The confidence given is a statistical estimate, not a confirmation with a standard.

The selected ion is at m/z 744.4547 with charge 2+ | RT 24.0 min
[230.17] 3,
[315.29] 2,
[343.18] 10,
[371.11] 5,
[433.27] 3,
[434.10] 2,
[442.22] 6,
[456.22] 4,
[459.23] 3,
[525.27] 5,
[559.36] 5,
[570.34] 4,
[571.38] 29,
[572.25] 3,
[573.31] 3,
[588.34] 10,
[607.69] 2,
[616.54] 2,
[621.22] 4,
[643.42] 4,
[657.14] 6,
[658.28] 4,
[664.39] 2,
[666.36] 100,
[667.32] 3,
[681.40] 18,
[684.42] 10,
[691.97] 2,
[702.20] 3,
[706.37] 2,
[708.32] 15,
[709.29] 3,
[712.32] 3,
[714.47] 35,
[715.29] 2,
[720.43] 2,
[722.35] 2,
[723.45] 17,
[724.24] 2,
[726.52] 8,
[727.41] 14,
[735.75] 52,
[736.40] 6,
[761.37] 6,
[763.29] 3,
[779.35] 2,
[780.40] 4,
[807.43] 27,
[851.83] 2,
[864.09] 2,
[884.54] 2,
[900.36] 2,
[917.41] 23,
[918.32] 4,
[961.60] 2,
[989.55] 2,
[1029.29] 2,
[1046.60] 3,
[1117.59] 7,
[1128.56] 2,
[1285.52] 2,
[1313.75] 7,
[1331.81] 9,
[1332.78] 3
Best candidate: (tmt)-LVEHVPGRPVR (very strong)
Calculated monoisotopic mass: 1486.8935 Da; Source protein: Laminin subunit alpha-1 (LAMA1, P25391); Neutral mass: 1486.895 Da; Order not shown by the fragments: P6-G7, P9-V10
Fragment annotation:
y3: 371.11
y6: 681.40
y7: 780.40
y8: 917.41
y8(2+): 459.23
y9: 1046.60
b1: 343.18
b2: 442.22
b3: 571.38
b4: 708.32
b5: 807.43
b7: 961.60
b8: 1117.59
b10: 1313.75
y6-NH3: 664.39
y8-NH3: 900.36
y10-NH3: 1128.56
a1: 315.29
precursor-H2O(2+): 735.75
b3 iso1: 572.25
b4 iso1: 709.29
y8 iso1: 918.32

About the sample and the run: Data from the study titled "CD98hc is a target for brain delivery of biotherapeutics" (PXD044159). Organism: Homo sapiens. The enzyme used for digestion was trypsin. Which instrument and fragmentation? Orbitrap Fusion and CID. Fragments were measured at unit resolution, so match them within 0.5 m/z.